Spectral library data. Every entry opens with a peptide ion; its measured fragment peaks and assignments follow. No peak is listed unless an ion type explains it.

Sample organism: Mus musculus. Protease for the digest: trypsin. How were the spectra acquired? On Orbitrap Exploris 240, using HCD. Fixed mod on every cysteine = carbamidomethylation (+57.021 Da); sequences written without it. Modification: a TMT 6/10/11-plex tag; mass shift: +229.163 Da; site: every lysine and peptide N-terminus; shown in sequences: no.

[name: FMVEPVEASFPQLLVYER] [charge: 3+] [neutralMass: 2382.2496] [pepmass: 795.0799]
• m/z:736.377; intensity:100; ann:b(4)
• m/z:1017.555; intensity:65; ann:y(8)
• m/z:120.079; intensity:49; ann:Imm-F
• m/z:607.338; intensity:31; ann:b(3)
• m/z:508.270; intensity:23; ann:b(2)
• m/z:226.115; intensity:20; ann:internal PQ
• m/z:169.131; intensity:17; ann:internal PV-CO
• m/z:932.492; intensity:16; ann:b(6)
• m/z:175.116; intensity:14; ann:y(1)
• m/z:326.167; intensity:12; ann:internal VEP
• m/z:197.125; intensity:12; ann:internal PV
• m/z:679.367; intensity:12; ann:y(5)
• m/z:566.284; intensity:11; ann:y(4)
• m/z:792.448; intensity:10; ann:y(6)
• m/z:708.383; intensity:10; ann:a(4)
• m/z:339.197; intensity:9; ann:internal PQL
• m/z:230.167; intensity:9; ann:cleaved tag
• m/z:833.427; intensity:9; ann:b(5)
• m/z:467.217; intensity:9; ann:y(3)
• m/z:377.233; intensity:9; ann:b(1)
• m/z:1201.597; intensity:9; ann:b(9)-H2O
• m/z:1251.657; intensity:7; ann:y(10)
• m/z:920.505; intensity:7; ann:y(7)
• m/z:452.280; intensity:7; ann:internal PQLL
• m/z:1061.537; intensity:7; ann:b(7)
• m/z:136.074; intensity:7; ann:Imm-Y
• m/z:579.342; intensity:5; ann:a(3)
• m/z:198.120; intensity:5; ann:internal PQ-CO
• m/z:1322.692; intensity:5; ann:y(11)
• m/z:229.115; intensity:4; ann:internal VE
• m/z:183.074; intensity:4; ann:internal EA-H2O
• m/z:903.478; intensity:4; ann:y(7)-NH3
• m/z:1164.623; intensity:4; ann:y(9)
• m/z:450.190; intensity:4; ann:y(3)-NH3
• m/z:1451.727; intensity:3; ann:y(12)
• m/z:201.084; intensity:3; ann:internal EA
Conf.: very high, 99%

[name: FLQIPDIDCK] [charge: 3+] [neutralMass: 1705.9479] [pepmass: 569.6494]
• m/z:618.371; intensity:100; ann:b(3)
• m/z:490.315; intensity:57; ann:b(2)
• m/z:536.297; intensity:37; ann:y(2)
• m/z:651.323; intensity:35; ann:y(3)
• m/z:213.083; intensity:26; ann:internal PD
• m/z:230.166; intensity:26; ann:cleaved tag
• m/z:377.233; intensity:20; ann:b(1)
• m/z:590.377; intensity:19; ann:a(3)
• m/z:376.271; intensity:17; ann:y(1)
• m/z:976.480; intensity:16; ann:y(6)
• m/z:764.404; intensity:14; ann:y(4)
• m/z:185.089; intensity:14; ann:internal PD-CO
• m/z:731.452; intensity:14; ann:b(4)
• m/z:879.426; intensity:11; ann:y(5)
• m/z:488.743; intensity:8; ann:y(6)^2
• m/z:462.321; intensity:7; ann:a(2)
• m/z:441.191; intensity:6; ann:internal PDID
• m/z:943.524; intensity:6; ann:b(6)
• m/z:349.237; intensity:4; ann:a(1)
Conf.: very high, 99%